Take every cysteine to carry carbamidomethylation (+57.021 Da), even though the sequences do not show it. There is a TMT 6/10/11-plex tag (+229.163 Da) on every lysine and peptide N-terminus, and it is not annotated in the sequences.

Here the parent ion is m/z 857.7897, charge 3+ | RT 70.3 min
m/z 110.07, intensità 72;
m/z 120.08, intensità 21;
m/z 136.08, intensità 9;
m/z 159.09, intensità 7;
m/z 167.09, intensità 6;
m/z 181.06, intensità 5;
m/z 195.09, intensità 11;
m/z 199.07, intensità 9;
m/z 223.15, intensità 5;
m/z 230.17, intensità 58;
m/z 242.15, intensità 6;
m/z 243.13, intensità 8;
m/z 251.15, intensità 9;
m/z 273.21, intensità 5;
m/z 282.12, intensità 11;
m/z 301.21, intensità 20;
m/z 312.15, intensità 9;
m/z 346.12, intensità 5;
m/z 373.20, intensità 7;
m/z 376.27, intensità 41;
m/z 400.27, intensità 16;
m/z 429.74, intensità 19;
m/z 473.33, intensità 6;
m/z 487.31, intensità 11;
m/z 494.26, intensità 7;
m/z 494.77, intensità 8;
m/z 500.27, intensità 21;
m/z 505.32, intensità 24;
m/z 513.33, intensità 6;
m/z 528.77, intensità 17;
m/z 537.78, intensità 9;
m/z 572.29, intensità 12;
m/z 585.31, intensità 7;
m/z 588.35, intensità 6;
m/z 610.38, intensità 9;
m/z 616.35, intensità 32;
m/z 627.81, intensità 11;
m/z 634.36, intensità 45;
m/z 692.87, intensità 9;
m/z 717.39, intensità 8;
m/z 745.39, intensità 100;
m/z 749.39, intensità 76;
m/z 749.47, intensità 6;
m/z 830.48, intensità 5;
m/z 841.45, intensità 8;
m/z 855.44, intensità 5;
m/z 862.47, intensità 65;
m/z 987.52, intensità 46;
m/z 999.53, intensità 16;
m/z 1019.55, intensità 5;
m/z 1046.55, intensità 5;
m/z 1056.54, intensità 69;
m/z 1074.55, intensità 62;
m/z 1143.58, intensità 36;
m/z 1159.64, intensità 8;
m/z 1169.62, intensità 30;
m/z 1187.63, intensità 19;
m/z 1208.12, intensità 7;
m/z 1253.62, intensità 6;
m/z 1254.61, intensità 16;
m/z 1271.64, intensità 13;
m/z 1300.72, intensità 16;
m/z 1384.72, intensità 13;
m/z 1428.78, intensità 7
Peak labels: b5 745.39 | y4 749.39 | immonium H 110.07 | y7 1056.54 | y5 862.47 | b8 1074.55 | intact tag 230.17 | b7 987.52 | y3 634.36 | y1 376.27 | y8 1143.58 | b4 616.35 | b9-H2O 1169.62 | y2 505.32 | y6^2 500.27 | b1 301.21 | b9 1187.63 | y7^2 528.77 | b2 400.27 | y6 999.53 | y9-NH3 1254.61 | b10 1300.72 | y9 1271.64 | y10 1384.72 | y8^2 572.29 | b3 487.31 | int GH 195.09 | y9-NH3^2 627.81 | int SGH 282.12 | y10^2 692.87 | int HL 251.15 | int EI 243.13 | a5 717.39 | a9 1159.64 | b11 1428.78 | int LQ 242.15 | y9-H2O 1253.62 | a4 588.35 | int GH-CO 167.09 | int HL-CO 223.15 | b14^2 855.44 | int SEE 346.12 | a8 1046.55 | a1 273.21
Match: AVSEEIESILQSGHLDEEK 99%
Modifications: only the fixed ones
Matched intensity: 86%
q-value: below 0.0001
Protein: Secernin-3 (Scrn3, Q3TMH2)
Location: 378-396
Species: Mus musculus
Residues the ladder does not order: I6-E7

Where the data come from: The specimen is from Mus musculus. Sample details: strain: C57BL/6N; sex: male and female mixed in TMT set. Proteolytic enzyme: trypsin. Mass spectrometer: Orbitrap Exploris 240. Fragmentation method: HCD.